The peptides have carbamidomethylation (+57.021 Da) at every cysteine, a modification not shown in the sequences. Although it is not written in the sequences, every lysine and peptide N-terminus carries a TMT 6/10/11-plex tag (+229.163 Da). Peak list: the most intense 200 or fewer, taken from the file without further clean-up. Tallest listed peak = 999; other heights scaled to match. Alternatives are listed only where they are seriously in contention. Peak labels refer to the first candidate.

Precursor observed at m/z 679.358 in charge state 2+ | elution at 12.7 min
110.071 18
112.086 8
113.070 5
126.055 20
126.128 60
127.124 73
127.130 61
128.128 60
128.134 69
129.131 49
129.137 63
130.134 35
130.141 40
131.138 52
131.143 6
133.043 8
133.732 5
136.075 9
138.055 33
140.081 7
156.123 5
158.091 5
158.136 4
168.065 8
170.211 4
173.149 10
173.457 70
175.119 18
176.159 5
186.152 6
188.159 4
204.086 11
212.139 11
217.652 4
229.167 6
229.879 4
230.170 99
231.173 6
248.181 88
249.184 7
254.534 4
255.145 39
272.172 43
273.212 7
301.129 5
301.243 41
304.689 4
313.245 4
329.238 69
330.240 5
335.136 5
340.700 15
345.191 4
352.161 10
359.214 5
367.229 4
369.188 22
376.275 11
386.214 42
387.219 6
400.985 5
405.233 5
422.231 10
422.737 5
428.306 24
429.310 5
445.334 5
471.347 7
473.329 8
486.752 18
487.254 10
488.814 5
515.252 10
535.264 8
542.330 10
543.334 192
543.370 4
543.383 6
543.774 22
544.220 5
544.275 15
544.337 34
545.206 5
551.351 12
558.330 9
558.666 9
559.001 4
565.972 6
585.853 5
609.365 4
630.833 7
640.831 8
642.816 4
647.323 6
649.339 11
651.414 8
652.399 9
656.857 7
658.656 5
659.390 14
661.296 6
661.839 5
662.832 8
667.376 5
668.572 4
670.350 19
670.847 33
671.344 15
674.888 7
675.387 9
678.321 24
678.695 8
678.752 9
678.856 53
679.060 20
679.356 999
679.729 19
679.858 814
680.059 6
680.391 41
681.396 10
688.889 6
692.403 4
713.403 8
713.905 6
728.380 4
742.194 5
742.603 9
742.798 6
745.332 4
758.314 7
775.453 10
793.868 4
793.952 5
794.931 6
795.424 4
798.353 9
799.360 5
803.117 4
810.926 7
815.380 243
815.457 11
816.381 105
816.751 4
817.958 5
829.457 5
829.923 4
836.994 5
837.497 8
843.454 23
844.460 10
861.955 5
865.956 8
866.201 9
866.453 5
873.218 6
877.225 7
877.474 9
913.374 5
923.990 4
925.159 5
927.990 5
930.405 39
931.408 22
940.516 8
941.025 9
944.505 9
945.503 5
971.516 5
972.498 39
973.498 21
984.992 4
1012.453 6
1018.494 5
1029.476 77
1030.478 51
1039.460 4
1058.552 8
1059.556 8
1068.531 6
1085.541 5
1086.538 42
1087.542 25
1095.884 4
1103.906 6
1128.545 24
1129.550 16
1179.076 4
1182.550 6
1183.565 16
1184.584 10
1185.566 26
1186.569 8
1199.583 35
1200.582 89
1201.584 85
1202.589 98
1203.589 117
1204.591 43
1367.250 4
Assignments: 175.12 (y1+ +R), 272.17 (y2+ +P), 386.21 (y3+ +N), 515.25 (y4+ +E), 815.38 (y6+ +HY), 930.41 (y7+ +D), 1029.48 (y8+ +V), 329.24 (b1+ +V), 428.31 (b2+ +V), 543.33 (b3+ +D), 340.70 (b4++ +H), 843.45 (b5+ +Y), 422.23 (b5++), 972.50 (b6+ +E), 486.75 (b6++), 1086.54 (b7+ +N), 543.77 (b7++), 158.09 (y1-NH3+), 255.15 (y2-NH3+), 369.19 (y3-NH3+), 661.30 (y5-NH3+), 798.35 (y6-NH3+), 913.37 (y7-NH3+), 1012.45 (y8-NH3+), 1068.53 (b7-H2O+), 535.26 (b7-NH3++), 301.24 (a1+), 815.46 (a5+), 944.51 (a6+), 1058.55 (a7+), 670.35 (prec-H2O++), 670.85 (prec-NH3++), 679.36 (prec++), 301.13 (int. HY), 352.16 (int. VDH), 110.07 (Imm-H), 112.09 (Imm-R-NH3), 136.08 (Imm-Y), 230.17 (intact tag), 126.13 (reporter ion), 127.12 (reporter ion), 127.13 (reporter ion), 128.13 (reporter ion), 128.13 (reporter ion), 129.13 (reporter ion), 129.14 (reporter ion), 130.13 (reporter ion), 130.14 (reporter ion), 131.14 (reporter ion), 131.14 (reporter ion), 231.17 (intact tag isotope), 330.24 (b1+ isotope), 387.22 (y3+ isotope), 422.74 (b5++ isotope), 429.31 (b2+ isotope), 487.25 (b6++ isotope), 544.28 (b7++ isotope), 671.34 (prec-NH3++ isotope), 679.86 (prec++ isotope), 799.36 (y6-NH3+ isotope), 816.38 (y6+ isotope), 844.46 (b5+ isotope), 931.41 (y7+ isotope), 945.50 (a6+ isotope), 973.50 (b6+ isotope), 1030.48 (y8+ isotope), 1059.56 (a7+ isotope), 1087.54 (b7+ isotope)
Top candidate: VVDHYENPR [secure, 99%]
Mods: only the fixed ones
Intensity explained: 71%
Backbone bonds with an ion: 8 of 8
Stretches of unproven order: none

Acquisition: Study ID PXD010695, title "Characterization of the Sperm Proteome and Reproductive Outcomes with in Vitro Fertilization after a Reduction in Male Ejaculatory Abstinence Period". Sample origin: Homo sapiens. Proteolytic enzyme: trypsin. Recorded with HCD fragmentation (instrument: Orbitrap Fusion).